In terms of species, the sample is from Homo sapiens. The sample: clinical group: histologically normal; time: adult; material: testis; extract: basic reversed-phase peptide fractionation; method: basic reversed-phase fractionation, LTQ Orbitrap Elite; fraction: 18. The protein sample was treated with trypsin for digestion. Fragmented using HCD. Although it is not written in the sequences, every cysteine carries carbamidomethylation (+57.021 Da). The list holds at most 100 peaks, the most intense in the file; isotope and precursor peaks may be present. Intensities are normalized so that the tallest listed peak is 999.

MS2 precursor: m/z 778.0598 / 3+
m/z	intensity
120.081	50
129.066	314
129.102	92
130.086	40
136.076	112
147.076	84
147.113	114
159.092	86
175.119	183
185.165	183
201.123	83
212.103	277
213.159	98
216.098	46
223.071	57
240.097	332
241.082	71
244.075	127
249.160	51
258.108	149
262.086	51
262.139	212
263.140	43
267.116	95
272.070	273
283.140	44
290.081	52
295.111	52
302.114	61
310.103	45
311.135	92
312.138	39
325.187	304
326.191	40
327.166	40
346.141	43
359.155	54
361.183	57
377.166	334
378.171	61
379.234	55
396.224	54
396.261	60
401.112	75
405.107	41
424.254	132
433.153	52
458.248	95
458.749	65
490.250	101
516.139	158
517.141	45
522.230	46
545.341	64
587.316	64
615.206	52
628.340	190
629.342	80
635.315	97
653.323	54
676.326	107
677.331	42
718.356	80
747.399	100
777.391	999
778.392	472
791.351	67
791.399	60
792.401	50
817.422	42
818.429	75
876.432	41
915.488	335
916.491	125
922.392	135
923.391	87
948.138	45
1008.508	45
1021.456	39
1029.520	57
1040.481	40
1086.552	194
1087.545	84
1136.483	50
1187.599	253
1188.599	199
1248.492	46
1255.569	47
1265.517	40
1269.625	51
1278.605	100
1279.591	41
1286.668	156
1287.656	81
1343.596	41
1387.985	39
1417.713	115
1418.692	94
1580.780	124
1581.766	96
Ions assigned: 175.119 (y1); 545.341 (y4); 747.399 (y6); 818.429 (y7); 915.488 (y8); 458.248 (y8 2+); 1086.552 (y10); 1187.599 (y11); 1286.668 (y12); 1417.713 (y13); 1580.780 (y14); 258.108 (b2); 653.323 (b6); 240.097 (b2-H2O); 241.082 (b2-NH3); 311.135 (b3-H2O); 522.230 (b5-H2O); 635.315 (b6-H2O); 283.140 (internal-APN); 325.187 (internal-PNL); 396.224 (internal-APNL); 424.254 (internal-PNLV); 587.316 (internal-PNLVY); 718.356 (internal-PNLVYM); 136.076 (imm(Y)); 312.138 (b3-H2O M+1); 326.191 (internal-PNL M+1); 458.749 (y8 2+ M+1); 916.491 (y8 M+1); 1188.599 (y11 M+1)
Candidate: EQAPNLVYMVTGNPASDEIKR - high
PTMs: none
Molecular formula: C100H162N28O34S
Calculated mass: 2331.1529 Da
Share of listed intensity explained: 34%
Bond coverage: 12 of 20
Source protein: von Willebrand factor (VWF, P04275)
Observed mass: 2331.158 Da
Order not fixed by the main ion series: E1-Q2, A3-L6, G12-N13, S16-D17, E18-K20